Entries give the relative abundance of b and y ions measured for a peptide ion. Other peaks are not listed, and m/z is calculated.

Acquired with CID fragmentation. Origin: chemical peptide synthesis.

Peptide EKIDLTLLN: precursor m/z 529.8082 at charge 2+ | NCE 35
#1 246.145 <19> (y(2))
#2 258.145 <7> (b(2))
#3 359.229 <26> (y(3))
#4 407.239 <26> (b(7)(2+))
#5 460.277 <52> (y(4))
#6 463.781 <96> (b(8)(2+))
#7 465.287 <19> (y(8)(2+))
#8 486.256 <48> (b(4))
#9 573.361 <11> (y(5))
#10 599.340 <26> (b(5))
#11 688.388 <7> (y(6))
#12 700.388 <15> (b(6))
#13 801.472 <7> (y(7))
#14 813.472 <37> (b(7))
#15 926.556 <100> (b(8))

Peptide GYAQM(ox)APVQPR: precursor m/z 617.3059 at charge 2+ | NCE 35
#1 175.119 <4> (y(1))
#2 221.092 <5> (b(2))
#3 272.172 <69> (y(2))
#4 292.129 <8> (b(3))
#5 298.679 <4> (y(5)(2+))
#6 400.230 <26> (y(3))
#7 407.716 <3> (y(7)(2+))
#8 420.188 <8> (b(4))
#9 471.745 <45> (y(8)(2+))
#10 499.299 <5> (y(4))
#11 507.263 <38> (y(9)(2+))
#12 567.223 <45> (b(5))
#13 588.795 <18> (y(10)(2+))
#14 596.352 <100> (y(5))
#15 638.260 <45> (b(6))
#16 667.389 <56> (y(6))
#17 735.313 <5> (b(7))
#18 814.424 <42> (y(7))
#19 834.381 <29> (b(8))
#20 942.483 <7> (y(8))
#21 962.440 <79> (b(9))
#22 1013.520 <3> (y(9))
#23 1059.493 <7> (b(10))

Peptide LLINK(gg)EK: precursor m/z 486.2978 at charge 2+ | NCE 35
#1 147.113 <1> (y(1))
#2 227.175 <38> (b(2))
#3 276.155 <4> (y(2))
#4 340.259 <7> (b(3))
#5 373.214 <19> (y(5)(2+))
#6 429.756 <40> (y(6)(2+))
#7 454.302 <3> (b(4))
#8 518.293 <9> (y(3))
#9 632.336 <41> (y(4))
#10 696.440 <7> (b(5))
#11 745.420 <100> (y(5))
#12 825.483 <6> (b(6))
#13 858.504 <6> (y(6))

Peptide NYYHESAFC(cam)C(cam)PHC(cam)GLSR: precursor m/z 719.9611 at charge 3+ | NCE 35
#1 262.151 <2> (y(2))
#2 278.114 <5> (b(2))
#3 365.177 <4> (y(6)(2+))
#4 375.235 <2> (y(3))
#5 413.703 <10> (y(7)(2+))
#6 432.257 <8> (y(4))
#7 433.177 <2> (b(7)(2+))
#8 441.177 <16> (b(3))
#9 493.718 <4> (y(8)(2+))
#10 506.712 <2> (b(8)(2+))
#11 573.734 <49> (y(9)(2+))
#12 578.236 <10> (b(4))
#13 586.727 <1> (b(9)(2+))
#14 592.287 <22> (y(5))
#15 647.268 <18> (y(10)(2+))
#16 666.742 <2> (b(10)(2+))
#17 682.786 <12> (y(11)(2+))
#18 707.278 <13> (b(5))
#19 726.302 <14> (y(12)(2+))
#20 729.346 <6> (y(6))
#21 783.798 <7> (b(12)(2+))
#22 790.824 <51> (y(13)(2+))
#23 794.310 <4> (b(6))
#24 826.399 <40> (y(7))
#25 859.353 <100> (y(14)(2+))
#26 863.813 <5> (b(13)(2+))
#27 865.348 <8> (b(7))
#28 892.324 <3> (b(14)(2+))
#29 940.885 <47> (y(15)(2+))
#30 948.866 <3> (b(15)(2+))
#31 986.430 <13> (y(8))
#32 992.382 <3> (b(16)(2+))
#33 1012.416 <8> (b(8))
#34 1022.417 <1> (y(16)(2+))
#35 1146.460 <5> (y(9))
#36 1172.447 <3> (b(9))
#37 1293.529 <2> (y(10))
#38 1332.477 <4> (b(10))
#39 1364.566 <1> (y(11))
#40 1451.598 <2> (y(12))

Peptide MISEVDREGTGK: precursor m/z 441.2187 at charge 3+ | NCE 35
#1 245.132 <7> (b(2))
#2 431.225 <2> (y(8)(2+))
#3 495.746 <2> (y(9)(2+))
#4 539.262 <100> (y(10)(2+))
#5 595.804 <26> (y(11)(2+))

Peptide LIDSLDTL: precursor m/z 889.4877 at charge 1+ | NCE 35
#1 342.202 <6> (b(3))
#2 348.177 <2> (y(3))
#3 429.234 <17> (b(4))
#4 461.261 <2> (y(4))
#5 542.318 <28> (b(5))
#6 548.293 <4> (y(5))
#7 657.345 <62> (b(6))
#8 663.320 <10> (y(6))
#9 758.393 <100> (b(7))
#10 776.404 <3> (y(7))

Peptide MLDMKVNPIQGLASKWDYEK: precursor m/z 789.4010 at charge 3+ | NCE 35
#1 245.132 <8> (b(2))
#2 276.155 <5> (y(2))
#3 310.151 <2> (b(5)(2+))
#4 360.159 <22> (b(3))
#5 370.666 <3> (y(5)(2+))
#6 416.706 <13> (b(7)(2+))
#7 434.714 <2> (y(6)(2+))
#8 439.219 <27> (y(3))
#9 465.233 <5> (b(8)(2+))
#10 478.230 <4> (y(7)(2+))
#11 513.748 <26> (y(8)(2+))
#12 521.775 <4> (b(9)(2+))
#13 554.246 <20> (y(4))
#14 570.290 <16> (y(9)(2+))
#15 585.804 <11> (b(10)(2+))
#16 598.801 <11> (y(10)(2+))
#17 614.315 <8> (b(11)(2+))
#18 619.294 <36> (b(5))
#19 662.830 <5> (y(11)(2+))
#20 670.857 <13> (b(12)(2+))
#21 706.375 <11> (b(13)(2+))
#22 718.363 <61> (b(6))
#23 719.372 <33> (y(12)(2+))
#24 740.325 <59> (y(5))
#25 749.891 <13> (b(14)(2+))
#26 767.899 <49> (y(13)(2+))
#27 813.939 <13> (b(15)(2+))
#28 824.920 <29> (y(14)(2+))
#29 832.406 <13> (b(7))
#30 868.420 <13> (y(6))
#31 874.454 <32> (y(15)(2+))
#32 906.979 <17> (b(16)(2+))
#33 929.458 <19> (b(8))
#34 938.502 <30> (y(16)(2+))
#35 955.452 <10> (y(7))
#36 964.492 <29> (b(17)(2+))
#37 1004.022 <31> (y(17)(2+))
#38 1026.489 <5> (y(8))
#39 1042.542 <4> (b(9))
#40 1046.024 <16> (b(18)(2+))
#41 1061.536 <100> (y(18)(2+))
#42 1110.545 <26> (b(19)(2+))
#43 1118.078 <9> (y(19)(2+))
#44 1139.573 <4> (y(9))
#45 1170.601 <2> (b(10))
#46 1196.595 <8> (y(10))
#47 1227.622 <8> (b(11))
#48 1648.833 <5> (y(14))

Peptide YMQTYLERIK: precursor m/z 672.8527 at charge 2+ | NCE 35
#1 260.197 <7> (y(2))
#2 295.111 <13> (b(2))
#3 411.248 <3> (y(6)(2+))
#4 416.298 <36> (y(3))
#5 423.170 <16> (b(3))
#6 461.771 <4> (y(7)(2+))
#7 524.217 <10> (b(4))
#8 525.801 <62> (y(8)(2+))
#9 543.258 <10> (b(8)(2+))
#10 545.341 <38> (y(4))
#11 591.321 <51> (y(9)(2+))
#12 599.800 <3> (b(9)(2+))
#13 658.425 <76> (y(5))
#14 687.281 <4> (b(5))
#15 800.365 <5> (b(6))
#16 821.488 <75> (y(6))
#17 922.536 <100> (y(7))
#18 929.407 <7> (b(7))
#19 1050.594 <58> (y(8))
#20 1085.508 <23> (b(8))
#21 1181.635 <3> (y(9))
#22 1198.593 <33> (b(9))

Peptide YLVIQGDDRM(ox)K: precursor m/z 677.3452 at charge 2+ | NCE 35
#1 277.155 <83> (b(2))
#2 294.148 <6> (y(2))
#3 340.655 <3> (y(5)(2+))
#4 369.166 <2> (y(6)(2+))
#5 376.223 <77> (b(3))
#6 433.195 <14> (y(7)(2+))
#7 450.249 <56> (y(3))
#8 489.307 <70> (b(4))
#9 530.775 <22> (b(9)(2+))
#10 539.271 <100> (y(9)(2+))
#11 565.276 <56> (y(4))
#12 595.814 <37> (y(10)(2+))
#13 604.292 <15> (b(10)(2+))
#14 617.366 <25> (b(5))
#15 680.303 <2> (y(5))
#16 737.325 <99> (y(6))
#17 789.414 <23> (b(7))
#18 865.383 <74> (y(7))
#19 904.441 <28> (b(8))
#20 978.467 <61> (y(8))
#21 1060.542 <14> (b(9))
#22 1077.536 <26> (y(9))
#23 1190.620 <2> (y(10))
#24 1207.578 <10> (b(10))

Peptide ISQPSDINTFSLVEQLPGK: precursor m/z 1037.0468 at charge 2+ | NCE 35
#1 301.187 <11> (y(3))
#2 414.271 <8> (y(4))
#3 542.330 <5> (y(5))
#4 628.294 <5> (b(6))
#5 671.372 <21> (y(6))
#6 723.404 <4> (y(13)(2+))
#7 741.378 <7> (b(7))
#8 770.441 <13> (y(7))
#9 855.421 <4> (b(8))
#10 872.959 <100> (y(16)(2+))
#11 883.525 <7> (y(8))
#12 936.989 <18> (y(17)(2+))
#13 956.468 <4> (b(9))
#14 970.557 <23> (y(9))
#15 980.505 <4> (y(18)(2+))
#16 1103.537 <5> (b(10))
#17 1117.625 <12> (y(10))
#18 1190.569 <2> (b(11))
#19 1218.673 <12> (y(11))
#20 1303.653 <3> (b(12))
#21 1332.716 <31> (y(12))
#22 1402.721 <6> (b(13))
#23 1445.800 <12> (y(13))
#24 1531.764 <2> (b(14))
#25 1560.827 <3> (y(14))
#26 1647.859 <2> (y(15))
#27 1659.822 <4> (b(15))
#28 1744.912 <20> (y(16))
#29 1772.906 <13> (b(16))